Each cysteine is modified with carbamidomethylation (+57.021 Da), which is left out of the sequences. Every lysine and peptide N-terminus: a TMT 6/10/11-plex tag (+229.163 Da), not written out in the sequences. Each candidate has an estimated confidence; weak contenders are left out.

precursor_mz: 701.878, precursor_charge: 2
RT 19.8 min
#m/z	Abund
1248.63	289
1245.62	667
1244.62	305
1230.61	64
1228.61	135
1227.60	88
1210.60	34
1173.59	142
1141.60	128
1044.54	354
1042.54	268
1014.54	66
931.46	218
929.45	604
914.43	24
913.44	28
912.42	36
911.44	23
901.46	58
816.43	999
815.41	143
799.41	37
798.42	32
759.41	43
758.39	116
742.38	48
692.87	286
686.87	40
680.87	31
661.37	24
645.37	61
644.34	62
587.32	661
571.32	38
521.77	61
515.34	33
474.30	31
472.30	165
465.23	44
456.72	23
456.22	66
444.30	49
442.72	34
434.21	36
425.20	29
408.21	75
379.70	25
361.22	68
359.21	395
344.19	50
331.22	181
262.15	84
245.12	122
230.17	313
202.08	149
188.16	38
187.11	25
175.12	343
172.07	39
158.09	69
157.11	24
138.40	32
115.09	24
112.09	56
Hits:
1) ELDGNGNIVSR: 0.99
Monoisotopic mass: 1401.7415 Da
Explained peaks:
* 816.43 = y8
* 587.32 = b3
* 929.45 = b7
* 359.21 = b1
* 1044.54 = y10
* 175.12 = y1
* 230.17 = intact tag
* 692.87 = parent-H2O++
* 1042.54 = b8
* 931.46 = y9
* 331.22 = a1
* 472.30 = b2
* 815.41 = b6
* 1141.60 = b9
* 245.12 = y2-NH3
* 758.39 = b5
* 262.15 = y2
* 158.09 = y1-NH3
* 361.22 = y3
* 1014.54 = a8
* 644.34 = b4
* 645.37 = y6
* 901.46 = a7
* 112.09 = imm(R-NH3)
* 344.19 = y3-NH3
* 444.30 = a2
* 742.38 = y7-NH3
* 759.41 = y7
* 172.07 = internal GN
* 571.32 = y5-NH3
* 799.41 = y8-NH3
* 912.42 = b7-NH3
* 798.42 = y8-H2O
* 474.30 = y4
* 913.44 = y9-H2O
* 187.11 = internal VS
* 157.11 = y1-H2O
* 914.43 = y9-NH3
* 911.44 = b7-H2O

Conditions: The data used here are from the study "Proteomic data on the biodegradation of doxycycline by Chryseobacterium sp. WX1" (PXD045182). Taxon: Chryseobacterium sp. P567. The sample: strain: WX1; material: cells; time: 24 h; medium: doxycycline degradation medium. The peptides result from digestion with trypsin. Spectra from Orbitrap Exploris 480, fragmentation method HCD.